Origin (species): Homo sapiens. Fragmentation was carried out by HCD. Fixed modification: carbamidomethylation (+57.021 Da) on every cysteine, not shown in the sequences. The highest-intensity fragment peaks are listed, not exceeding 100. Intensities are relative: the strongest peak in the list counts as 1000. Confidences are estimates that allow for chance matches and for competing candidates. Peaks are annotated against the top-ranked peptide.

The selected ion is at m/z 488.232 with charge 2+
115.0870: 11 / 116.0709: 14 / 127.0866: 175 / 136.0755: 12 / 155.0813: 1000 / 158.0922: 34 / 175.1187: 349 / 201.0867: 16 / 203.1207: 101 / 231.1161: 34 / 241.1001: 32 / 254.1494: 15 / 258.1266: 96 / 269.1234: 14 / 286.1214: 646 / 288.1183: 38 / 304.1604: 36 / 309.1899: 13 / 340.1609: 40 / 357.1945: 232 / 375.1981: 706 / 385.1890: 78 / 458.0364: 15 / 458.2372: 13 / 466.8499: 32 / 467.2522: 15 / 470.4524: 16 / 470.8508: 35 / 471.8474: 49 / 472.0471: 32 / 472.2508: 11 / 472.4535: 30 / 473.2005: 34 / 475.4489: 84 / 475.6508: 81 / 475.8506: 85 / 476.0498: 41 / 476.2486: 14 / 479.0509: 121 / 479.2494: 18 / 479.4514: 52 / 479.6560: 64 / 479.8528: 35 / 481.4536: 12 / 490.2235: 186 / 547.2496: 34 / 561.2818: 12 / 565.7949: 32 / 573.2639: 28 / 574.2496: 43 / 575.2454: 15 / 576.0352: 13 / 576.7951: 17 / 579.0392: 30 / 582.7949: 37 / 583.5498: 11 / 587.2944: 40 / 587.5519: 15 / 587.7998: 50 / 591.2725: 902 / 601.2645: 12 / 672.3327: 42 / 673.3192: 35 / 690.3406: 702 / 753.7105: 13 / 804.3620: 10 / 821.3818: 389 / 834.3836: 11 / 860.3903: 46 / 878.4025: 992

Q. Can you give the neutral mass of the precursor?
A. 974.449 Da; that is (m/z − 1.00728) times 2.

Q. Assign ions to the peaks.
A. 175.1187 y1 +R, 304.1604 y2 +E, 375.1981 y3 +A, 490.2235 y4 +D, 591.2725 y5 +T, 690.3406 y6 +V, 821.3818 y7 +M, 878.4025 y8 +G, 155.0813 b2 +PG, 286.1214 b3 +M, 385.1890 b4 +V, 601.2645 b6 +TD, 158.0922 y1-NH3, 473.2005 y4-NH3, 573.2639 y5-H2O, 574.2496 y5-NH3, 672.3327 y6-H2O, 673.3192 y6-NH3, 804.3620 y7-NH3, 860.3903 y8-H2O, 127.0866 a2, 258.1266 a3, 357.1945 a4, 201.0867 int(AE), 203.1207 int(MV-CO), 231.1161 int(MV), 288.1183 int(TDA)

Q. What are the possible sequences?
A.
1) PGMVTDAER, 99%